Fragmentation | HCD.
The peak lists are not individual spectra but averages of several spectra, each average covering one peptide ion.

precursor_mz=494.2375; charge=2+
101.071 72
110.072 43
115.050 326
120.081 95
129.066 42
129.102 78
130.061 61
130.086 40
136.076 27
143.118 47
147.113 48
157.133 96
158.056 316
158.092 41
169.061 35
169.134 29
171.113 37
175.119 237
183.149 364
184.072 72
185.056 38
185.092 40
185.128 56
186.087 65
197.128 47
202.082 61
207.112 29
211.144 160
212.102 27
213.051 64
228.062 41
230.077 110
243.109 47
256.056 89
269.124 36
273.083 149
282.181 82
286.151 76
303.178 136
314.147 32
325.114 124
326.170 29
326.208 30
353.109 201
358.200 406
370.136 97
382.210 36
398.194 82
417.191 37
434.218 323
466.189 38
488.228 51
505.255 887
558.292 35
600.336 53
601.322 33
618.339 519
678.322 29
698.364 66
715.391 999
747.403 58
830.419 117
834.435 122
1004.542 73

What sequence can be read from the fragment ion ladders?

The precursor sits at m/z 494.2375 with charge 2+, so the neutral mass is 986.460 Da.

y ions: C-terminus first, starting mass water plus a proton (19.018):
y1 175.119: +156.101 = R
y2 303.178: +128.059 = Q
y3 434.218: +131.040 = M
y4 505.255: +71.037 = A
y5 618.339: +113.084 = L/I
y6 715.391: +97.052 = P
y7 830.419: +115.028 = D
MH+ exceeds the last y ion by 157.05, corresponding to N with the terminal +43.01

From the N-terminus, the b series, with one proton (1.007) as its origin:
b1 158.056: +157.049 = N with the terminal +43.01
b2 273.083: +115.027 = D
b3 370.136: +97.053 = P

The assignment is (carb)-NDPLAMQR, and calculation gives its mass as 986.460 Da. Note that the steps do not separate L from I.

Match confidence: firm
Fragment annotation: [(175.119, "y1"), (303.178, "y2"), (434.218, "y3"), (505.255, "y4"), (618.339, "y5"), (715.391, "y6"), (358.200, "y6(2+)"), (830.419, "y7"), (158.056, "b1"), (273.083, "b2"), (370.136, "b3"), (158.092, "y1-NH3"), (286.151, "y2-NH3"), (417.191, "y3-NH3"), (488.228, "y4-NH3"), (698.364, "y6-NH3"), (256.056, "b2-NH3"), (353.109, "b3-NH3"), (466.189, "b4-NH3"), (130.061, "a1"), (157.133, "int. LA-CO"), (183.149, "int. PL-CO"), (185.128, "int. LA"), (211.144, "int. PL"), (282.181, "int. PLA"), (326.170, "int. DPL"), (101.071, "Imm-Q")]